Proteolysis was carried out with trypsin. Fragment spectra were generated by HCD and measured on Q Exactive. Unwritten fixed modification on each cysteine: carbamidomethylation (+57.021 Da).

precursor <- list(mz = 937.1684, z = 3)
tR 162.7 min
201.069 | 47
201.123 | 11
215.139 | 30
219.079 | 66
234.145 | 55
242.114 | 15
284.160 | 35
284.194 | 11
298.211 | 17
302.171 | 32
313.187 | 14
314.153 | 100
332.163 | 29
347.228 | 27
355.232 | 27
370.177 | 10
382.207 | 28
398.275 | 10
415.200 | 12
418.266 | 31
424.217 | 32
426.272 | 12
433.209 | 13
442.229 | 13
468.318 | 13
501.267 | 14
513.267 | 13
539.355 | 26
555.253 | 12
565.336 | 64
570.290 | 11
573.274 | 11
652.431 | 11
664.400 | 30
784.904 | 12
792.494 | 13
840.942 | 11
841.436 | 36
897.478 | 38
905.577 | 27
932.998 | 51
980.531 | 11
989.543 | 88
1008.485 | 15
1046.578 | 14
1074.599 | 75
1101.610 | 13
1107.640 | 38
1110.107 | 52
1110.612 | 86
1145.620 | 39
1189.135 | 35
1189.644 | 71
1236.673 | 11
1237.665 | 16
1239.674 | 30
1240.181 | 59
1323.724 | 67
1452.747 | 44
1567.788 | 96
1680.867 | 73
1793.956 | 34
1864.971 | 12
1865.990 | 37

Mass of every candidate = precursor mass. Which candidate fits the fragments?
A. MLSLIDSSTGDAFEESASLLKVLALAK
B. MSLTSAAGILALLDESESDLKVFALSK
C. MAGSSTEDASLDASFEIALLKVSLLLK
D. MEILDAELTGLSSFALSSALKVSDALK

(B)
A count of matched b and y ions gives 2 for A, 27 for B, 0 for C and 0 for D.

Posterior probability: 0.99
Assigned peaks: 314.15 b3-H2O+, 1567.79 y14+, 989.54 y18++, 1110.61 y21++ 13C, 1074.60 y20++, 1680.87 y15+, 1189.64 y23++ 13C, 1323.72 y12+, 219.08 b2+, 565.34 y5+, 1240.18 y24++ 13C, 234.15 y2+, 1110.11 y21++, 933.00 y17++, 201.07 b2-H2O+, 1452.75 y13+, 1145.62 y22++, 897.48 y16++, 1107.64 y10+, 1189.14 y23++, 284.16 SLT-H2O internal, 1793.96 y16+, 302.17 SLT internal, 418.27 y4+, 1239.67 y24++, 664.40 y6+, 215.14 LT internal, 332.16 b3+, 347.23 y3+, 905.58 y8+, 355.23 AGIL internal, 298.21 ILA internal, 313.19 AAGI internal, 1101.61 y21-NH3++, 792.49 y7+, 433.21 b4+, 1864.97 y17+, 415.20 b4-H2O+, 980.53 y18-H2O++, 573.27 b6-H2O+, 1236.67 y11+, 284.19 GIL internal, 201.12 y4-NH3++, 840.94 y15++